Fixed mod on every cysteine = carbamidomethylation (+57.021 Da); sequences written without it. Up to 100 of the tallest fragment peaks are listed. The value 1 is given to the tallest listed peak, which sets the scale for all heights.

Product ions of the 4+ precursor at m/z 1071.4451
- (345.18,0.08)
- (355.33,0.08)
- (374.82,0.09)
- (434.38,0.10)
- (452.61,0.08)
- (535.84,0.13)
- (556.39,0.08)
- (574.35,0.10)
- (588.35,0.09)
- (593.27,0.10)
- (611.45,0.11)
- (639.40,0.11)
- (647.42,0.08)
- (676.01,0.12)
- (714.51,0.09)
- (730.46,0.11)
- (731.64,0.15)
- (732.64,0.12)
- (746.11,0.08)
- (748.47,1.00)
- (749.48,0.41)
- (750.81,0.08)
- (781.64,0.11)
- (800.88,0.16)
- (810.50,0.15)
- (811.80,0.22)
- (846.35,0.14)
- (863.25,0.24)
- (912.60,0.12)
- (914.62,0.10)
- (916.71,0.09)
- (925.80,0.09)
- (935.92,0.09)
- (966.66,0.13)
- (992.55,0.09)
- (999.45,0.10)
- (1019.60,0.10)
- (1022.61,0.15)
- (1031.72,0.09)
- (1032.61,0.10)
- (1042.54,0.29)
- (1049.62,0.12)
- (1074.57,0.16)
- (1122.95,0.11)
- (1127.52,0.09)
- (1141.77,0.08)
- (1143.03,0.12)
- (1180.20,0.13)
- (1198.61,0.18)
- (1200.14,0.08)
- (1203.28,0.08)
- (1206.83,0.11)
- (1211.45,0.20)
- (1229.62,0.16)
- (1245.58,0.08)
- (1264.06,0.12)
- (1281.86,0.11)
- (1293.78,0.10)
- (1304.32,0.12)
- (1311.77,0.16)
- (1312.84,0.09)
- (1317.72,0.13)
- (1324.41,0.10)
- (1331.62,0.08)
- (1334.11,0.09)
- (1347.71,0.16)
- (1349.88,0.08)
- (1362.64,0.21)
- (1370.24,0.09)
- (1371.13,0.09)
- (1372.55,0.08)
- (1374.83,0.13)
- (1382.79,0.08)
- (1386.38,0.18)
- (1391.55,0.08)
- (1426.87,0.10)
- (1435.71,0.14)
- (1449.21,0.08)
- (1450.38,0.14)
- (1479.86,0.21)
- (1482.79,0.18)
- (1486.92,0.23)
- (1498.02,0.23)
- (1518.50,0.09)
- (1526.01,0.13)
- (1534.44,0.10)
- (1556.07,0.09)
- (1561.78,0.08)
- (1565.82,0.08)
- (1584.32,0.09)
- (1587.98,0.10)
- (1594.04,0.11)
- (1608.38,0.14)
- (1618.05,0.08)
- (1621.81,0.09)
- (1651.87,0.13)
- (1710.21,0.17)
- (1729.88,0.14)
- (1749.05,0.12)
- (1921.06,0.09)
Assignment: TVTNAEGHTETTKEVVKSEDGSDCGDADFDWDHTFSTR, carrying a calcium ion in place of two protons (+37.947 Da) at an undetermined site (prob. 40%)
Ion assignments: 748.47 y6 | 749.48 y6 isotope | 1486.92 b28(2+) | 1482.79 b14-NH3 | 1311.77 y10 | 1229.62 y21(2+) | 1022.61 b10-H2O | 810.50 b8 | 1049.62 y8 | 611.45 y5 | 730.46 y6-H2O | 1426.87 y11 | 1032.61 y8-NH3 | 1293.78 y22(2+) | 1312.84 y10 isotope | 374.82 y6(2+) | 1141.77 b11 | 647.42 y10-H2O(2+) | 750.81 b14(2+) | 345.18 y3-H2O | 1618.05 b30(2+)

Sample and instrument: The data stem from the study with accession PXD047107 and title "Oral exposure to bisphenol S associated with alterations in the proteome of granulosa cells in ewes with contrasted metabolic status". Source organism: Ovis aries. Sample details: strain: Ile-de-France; material: granulosa cells from preovulatory follicles; fraction: gel band 2. The digest was prepared with trypsin. Tandem mass spectra were obtained on LTQ Orbitrap Velos. The fragment scans are low resolution (about ±0.5 m/z).